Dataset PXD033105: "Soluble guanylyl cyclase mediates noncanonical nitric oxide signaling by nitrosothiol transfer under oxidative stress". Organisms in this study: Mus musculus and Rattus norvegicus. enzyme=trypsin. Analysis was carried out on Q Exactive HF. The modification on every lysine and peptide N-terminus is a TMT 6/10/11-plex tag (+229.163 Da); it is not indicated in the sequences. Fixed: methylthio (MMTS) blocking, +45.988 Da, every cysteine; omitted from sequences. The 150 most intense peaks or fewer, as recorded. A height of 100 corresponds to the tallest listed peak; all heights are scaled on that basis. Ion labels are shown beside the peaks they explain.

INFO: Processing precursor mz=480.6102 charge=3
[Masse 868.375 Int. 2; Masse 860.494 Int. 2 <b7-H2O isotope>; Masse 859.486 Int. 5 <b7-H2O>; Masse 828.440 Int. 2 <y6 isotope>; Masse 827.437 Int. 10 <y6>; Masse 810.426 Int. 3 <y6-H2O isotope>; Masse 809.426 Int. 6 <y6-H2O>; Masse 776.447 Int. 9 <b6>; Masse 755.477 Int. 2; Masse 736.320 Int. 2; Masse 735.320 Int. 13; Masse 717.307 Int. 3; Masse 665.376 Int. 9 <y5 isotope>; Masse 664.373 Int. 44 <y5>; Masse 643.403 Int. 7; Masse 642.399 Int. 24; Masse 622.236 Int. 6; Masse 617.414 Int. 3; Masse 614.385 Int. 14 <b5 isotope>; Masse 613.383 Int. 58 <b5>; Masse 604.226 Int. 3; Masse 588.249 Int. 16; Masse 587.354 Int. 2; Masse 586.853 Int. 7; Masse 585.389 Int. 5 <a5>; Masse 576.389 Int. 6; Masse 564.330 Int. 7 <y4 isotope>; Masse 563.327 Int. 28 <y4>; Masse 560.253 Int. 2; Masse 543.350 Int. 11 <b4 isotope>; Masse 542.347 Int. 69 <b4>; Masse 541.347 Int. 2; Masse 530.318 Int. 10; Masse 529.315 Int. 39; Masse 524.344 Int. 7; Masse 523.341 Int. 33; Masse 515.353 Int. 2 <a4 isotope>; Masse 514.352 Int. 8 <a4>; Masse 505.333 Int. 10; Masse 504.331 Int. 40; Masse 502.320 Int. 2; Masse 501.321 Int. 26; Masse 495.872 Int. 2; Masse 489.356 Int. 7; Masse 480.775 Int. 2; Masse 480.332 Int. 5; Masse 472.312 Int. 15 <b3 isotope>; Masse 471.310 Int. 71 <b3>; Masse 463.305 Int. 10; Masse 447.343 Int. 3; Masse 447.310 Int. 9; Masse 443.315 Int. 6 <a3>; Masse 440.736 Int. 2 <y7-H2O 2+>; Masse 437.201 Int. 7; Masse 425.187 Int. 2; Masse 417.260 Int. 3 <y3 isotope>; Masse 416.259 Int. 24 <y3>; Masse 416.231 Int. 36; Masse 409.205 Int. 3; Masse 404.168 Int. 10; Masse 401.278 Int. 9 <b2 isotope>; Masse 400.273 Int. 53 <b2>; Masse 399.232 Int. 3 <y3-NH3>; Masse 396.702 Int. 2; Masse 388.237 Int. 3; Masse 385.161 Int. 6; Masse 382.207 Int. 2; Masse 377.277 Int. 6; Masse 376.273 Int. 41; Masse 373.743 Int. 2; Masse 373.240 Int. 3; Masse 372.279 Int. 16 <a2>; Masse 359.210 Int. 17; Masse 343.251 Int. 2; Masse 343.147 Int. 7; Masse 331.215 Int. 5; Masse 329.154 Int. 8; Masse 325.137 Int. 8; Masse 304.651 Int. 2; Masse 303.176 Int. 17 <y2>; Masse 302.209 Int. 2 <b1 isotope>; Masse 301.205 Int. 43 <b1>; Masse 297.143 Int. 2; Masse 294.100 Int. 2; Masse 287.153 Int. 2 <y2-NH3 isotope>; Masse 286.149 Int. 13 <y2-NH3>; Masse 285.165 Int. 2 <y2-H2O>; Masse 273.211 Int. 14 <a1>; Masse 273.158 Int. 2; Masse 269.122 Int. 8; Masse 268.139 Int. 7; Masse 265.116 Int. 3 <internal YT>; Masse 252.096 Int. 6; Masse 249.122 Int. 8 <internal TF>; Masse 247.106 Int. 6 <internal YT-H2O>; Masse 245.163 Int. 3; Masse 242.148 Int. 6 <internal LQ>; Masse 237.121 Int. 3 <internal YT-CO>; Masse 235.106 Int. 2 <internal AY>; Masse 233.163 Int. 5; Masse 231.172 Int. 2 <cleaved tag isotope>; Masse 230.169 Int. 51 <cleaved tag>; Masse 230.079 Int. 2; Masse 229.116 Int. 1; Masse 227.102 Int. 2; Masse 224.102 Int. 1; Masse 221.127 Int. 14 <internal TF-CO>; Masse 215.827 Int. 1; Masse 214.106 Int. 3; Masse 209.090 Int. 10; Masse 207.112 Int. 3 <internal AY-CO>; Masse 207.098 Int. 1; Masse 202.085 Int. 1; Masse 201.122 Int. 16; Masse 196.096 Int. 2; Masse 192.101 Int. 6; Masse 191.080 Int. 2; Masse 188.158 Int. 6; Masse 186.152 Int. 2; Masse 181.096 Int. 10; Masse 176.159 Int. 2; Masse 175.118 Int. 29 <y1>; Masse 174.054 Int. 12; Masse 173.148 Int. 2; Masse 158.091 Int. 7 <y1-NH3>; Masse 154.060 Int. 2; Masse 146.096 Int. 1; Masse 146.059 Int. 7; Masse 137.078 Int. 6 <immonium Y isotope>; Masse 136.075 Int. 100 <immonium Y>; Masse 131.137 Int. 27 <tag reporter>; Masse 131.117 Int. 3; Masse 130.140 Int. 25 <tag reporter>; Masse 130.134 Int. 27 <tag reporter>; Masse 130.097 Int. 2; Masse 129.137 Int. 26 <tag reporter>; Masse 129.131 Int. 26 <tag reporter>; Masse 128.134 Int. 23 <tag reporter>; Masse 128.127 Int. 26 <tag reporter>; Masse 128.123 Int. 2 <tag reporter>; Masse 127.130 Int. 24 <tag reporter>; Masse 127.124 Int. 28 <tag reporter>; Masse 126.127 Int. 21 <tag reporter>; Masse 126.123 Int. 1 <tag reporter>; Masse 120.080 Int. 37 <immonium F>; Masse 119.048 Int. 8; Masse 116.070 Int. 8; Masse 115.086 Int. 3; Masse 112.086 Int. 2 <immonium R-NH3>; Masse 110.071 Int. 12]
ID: AVAAAYTFLQR (high, 99%)
Molecular formula: C64[13C]4H107N16[15N]O17; Mass error: -3.3 ppm; Measured neutral mass: 1438.809 Da; Residues the ladder does not order: none